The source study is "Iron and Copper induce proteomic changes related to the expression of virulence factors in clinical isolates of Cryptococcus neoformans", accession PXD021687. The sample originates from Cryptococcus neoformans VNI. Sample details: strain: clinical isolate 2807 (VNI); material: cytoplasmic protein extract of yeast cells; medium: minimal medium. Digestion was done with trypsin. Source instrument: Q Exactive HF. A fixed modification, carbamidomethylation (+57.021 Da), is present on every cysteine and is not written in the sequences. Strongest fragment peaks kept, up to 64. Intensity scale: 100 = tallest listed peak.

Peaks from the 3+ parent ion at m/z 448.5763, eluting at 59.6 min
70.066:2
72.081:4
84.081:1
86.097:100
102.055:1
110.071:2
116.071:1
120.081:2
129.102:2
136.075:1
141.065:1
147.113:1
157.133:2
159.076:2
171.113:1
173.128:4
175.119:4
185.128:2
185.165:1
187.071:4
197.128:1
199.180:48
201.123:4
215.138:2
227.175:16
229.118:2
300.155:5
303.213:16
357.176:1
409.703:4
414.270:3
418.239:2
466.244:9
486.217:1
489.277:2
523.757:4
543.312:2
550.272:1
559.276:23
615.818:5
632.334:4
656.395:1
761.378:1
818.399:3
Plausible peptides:
- LLADLGEE(+14.02)ADKR (confidence 90%)
Calculated monoisotopic mass: 1342.7092 Da | Matched intensity: 89% | Bond coverage: 11 of 11 | Protein: Probable phosphatase HAD1 (HAD1, J9VX38) | Species: Cryptococcus neoformans | Precursor neutral mass: 1342.707 Da | Residues the ladder does not order: none
What each peak is: 175.119 is y(1), 303.213 is y(2), 418.239 is y(3), 489.277 is y(4), 632.334 is y(5), 761.378 is y(6), 818.399 is y(7), 409.703 is y(7)++, 466.244 is y(8)++, 523.757 is y(9)++, 559.276 is y(10)++, 615.818 is y(11)++, 227.175 is b(2), 550.272 is y(10)-H2O++, 199.180 is a(2), 157.133 is int LA-CO, 159.076 is int AD-CO, 171.113 is int LG, 185.128 is int LA, 187.071 is int AD, 201.123 is int DL-CO, 229.118 is int DL, 300.155 is int LAD, 357.176 is int ADLG, 84.081 is imm. K-NH3, 86.097 is imm. L/I, 102.055 is imm. E